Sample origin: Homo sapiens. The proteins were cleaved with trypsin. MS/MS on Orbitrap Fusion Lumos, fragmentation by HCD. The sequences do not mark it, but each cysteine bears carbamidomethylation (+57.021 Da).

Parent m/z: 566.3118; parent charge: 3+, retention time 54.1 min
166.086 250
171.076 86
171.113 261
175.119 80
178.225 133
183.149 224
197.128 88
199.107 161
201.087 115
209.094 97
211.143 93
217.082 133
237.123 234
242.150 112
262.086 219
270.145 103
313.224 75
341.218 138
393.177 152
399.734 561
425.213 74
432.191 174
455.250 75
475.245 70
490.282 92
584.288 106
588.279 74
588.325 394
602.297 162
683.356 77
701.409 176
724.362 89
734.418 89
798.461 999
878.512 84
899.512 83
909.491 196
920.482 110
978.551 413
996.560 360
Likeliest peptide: TCVAIGVPTPIINWR - secure, 99%
Molecular formula: C77H125N21O20S | Theoretical neutral mass: 1695.9130 Da | Precursor mass error: +0.3 ppm | Backbone bonds with an ion: 10 of 14 | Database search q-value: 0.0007 | From protein: Basement membrane-specific heparan sulfate proteoglycan core protein (HSPG2, P98160) | Residues: 427-441
Annotation:
175.119 → y1
475.245 → y3
588.325 → y4
701.409 → y5
798.461 → y6
399.734 → y6(2+)
899.512 → y7
996.560 → y8
262.086 → b2
432.191 → b4
602.297 → b6
978.551 → y8-H2O
584.288 → b6-H2O
683.356 → b7-H2O
171.113 → internal VA
183.149 → internal PI-CO
197.128 → internal VP
199.107 → internal PT
211.143 → internal PI
242.150 → internal AIG
341.218 → internal IIN